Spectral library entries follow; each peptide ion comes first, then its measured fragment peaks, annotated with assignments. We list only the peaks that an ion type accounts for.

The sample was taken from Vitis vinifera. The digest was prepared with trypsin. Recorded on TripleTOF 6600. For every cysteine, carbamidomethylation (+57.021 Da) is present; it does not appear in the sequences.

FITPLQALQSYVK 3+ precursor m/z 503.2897
- 101.072/68% <imm. Q>
- 120.084/37% <a1>
- 130.083/37% <y1-NH3>
- 136.077/37% <imm. Y>
- 147.108/37% <y1>
- 211.142/68% <int(PL)>
- 246.183/37% <y2>
- 261.159/37% <b2>
- 369.221/37% <y6 2+>
- 440.248/37% <int(TPLQ)>
- 459.755/5% <y8-H2O 2+>
- 496.278/37% <y4>
- 606.318/37% <y5-H2O>
- 624.336/100% <y5>
- 771.455/68% <b7>
- 808.456/100% <y7>
- 919.483/5% <y8-NH3>
Confidence: confident, 99%